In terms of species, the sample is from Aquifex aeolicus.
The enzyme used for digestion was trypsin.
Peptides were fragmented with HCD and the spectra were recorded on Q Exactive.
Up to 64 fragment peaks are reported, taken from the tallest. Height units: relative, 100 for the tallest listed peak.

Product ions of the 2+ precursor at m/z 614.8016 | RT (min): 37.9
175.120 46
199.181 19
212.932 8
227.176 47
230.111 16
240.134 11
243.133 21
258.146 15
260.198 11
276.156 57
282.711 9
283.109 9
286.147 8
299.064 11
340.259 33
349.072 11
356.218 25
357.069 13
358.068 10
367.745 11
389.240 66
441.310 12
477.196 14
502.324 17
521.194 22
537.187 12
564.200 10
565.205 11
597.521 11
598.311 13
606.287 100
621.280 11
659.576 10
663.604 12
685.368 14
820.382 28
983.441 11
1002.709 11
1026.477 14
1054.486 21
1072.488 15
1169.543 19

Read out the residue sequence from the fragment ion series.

The 2+ precursor ion, m/z 614.8016, has neutral mass 1227.589 Da.

y ladder from the C-terminus, baseline water + proton = 19.018:
y1 175.120: +156.102 = R
y? 685.368: +510.248 = an unresolved gap
y? 1072.488: +387.120 = an unresolved gap
Last y ion to whole peptide (MH+): 156.11 = R

Here is the b series, read from the N-terminus and starting from a proton (1.007):
b2 286.147: +285.140 = a gap that may be E + R, or V + W (this step gives no order)
b? 820.382: +534.235 = an unresolved gap
b? 983.441: +163.059 = Y
b? 1054.486: +71.045 = A
Delta (MH+ - H2O - last b): 156.10 = R

From b 286.147, y 1072.488 and the neutral mass: 129.03 = E
From b 286.147, y 685.368 and the neutral mass: 258.09 = perhaps E + E
From b 820.382, y 685.368 and the neutral mass: 276.15 = a gap that may be L/I + Y (this step gives no order)

Putting the steps together: RE<gap 258.09><gap 276.15>YAR. This is not a full sequence.

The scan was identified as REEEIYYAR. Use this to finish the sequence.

EE weighs 258.085, for the gap of 258.09.
IY weighs 276.147, for the gap of 276.15.
The whole peptide comes to 1227.588 Da, against 1227.589 measured.

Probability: 99%
Fragment matches: y1 at 175.120 | b2 at 286.147 | prec-17^2 at 606.287 | y5 at 685.368 | b6 at 820.382 | b7 at 983.441 | b8 at 1054.486 | y8 at 1072.488